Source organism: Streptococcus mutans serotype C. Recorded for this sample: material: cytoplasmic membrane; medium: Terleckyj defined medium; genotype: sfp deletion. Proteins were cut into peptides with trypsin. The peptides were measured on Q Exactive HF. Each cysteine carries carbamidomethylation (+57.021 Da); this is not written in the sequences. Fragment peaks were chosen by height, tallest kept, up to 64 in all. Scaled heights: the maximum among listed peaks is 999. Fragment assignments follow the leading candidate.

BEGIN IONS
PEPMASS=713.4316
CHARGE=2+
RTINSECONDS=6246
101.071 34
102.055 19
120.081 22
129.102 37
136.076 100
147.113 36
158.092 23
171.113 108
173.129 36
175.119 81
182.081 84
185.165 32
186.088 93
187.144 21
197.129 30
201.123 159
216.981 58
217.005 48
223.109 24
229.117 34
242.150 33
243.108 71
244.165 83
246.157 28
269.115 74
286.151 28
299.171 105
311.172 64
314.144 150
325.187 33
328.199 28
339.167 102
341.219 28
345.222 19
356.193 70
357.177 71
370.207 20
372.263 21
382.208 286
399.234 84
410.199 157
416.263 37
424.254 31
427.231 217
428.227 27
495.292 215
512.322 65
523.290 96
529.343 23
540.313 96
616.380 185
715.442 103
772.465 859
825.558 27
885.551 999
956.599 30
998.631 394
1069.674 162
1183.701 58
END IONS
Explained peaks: 175.119 y1+, 246.157 y2+, 345.222 y3+, 416.263 y4+, 529.343 y5+, 616.380 y6+, 715.442 y7+, 772.465 y8+, 885.551 y9+, 998.631 y10+, 1069.674 y11+, 1183.701 y12+, 171.113 b2+, 242.150 b3+, 356.193 b4+, 427.231 b5+, 540.313 b6+, 158.092 y1-NH3+, 328.199 y3-NH3+, 399.234 y4-NH3+, 512.322 y5-NH3+, 339.167 b4-NH3+, 410.199 b5-NH3+, 523.290 b6-NH3+, 173.129 internal SI-CO, 186.088 internal AN, 201.123 internal SI, 243.108 internal GAN, 299.171 internal NAI, 314.144 internal GANA, 370.207 internal ANAI
Best hit: LGANAILGVSIAVAR at M+1 90%
Modified residues: none | Chemical formula: C63H113N19O18 | Calculated monoisotopic mass: 1423.8511 Da | Explained intensity: 75%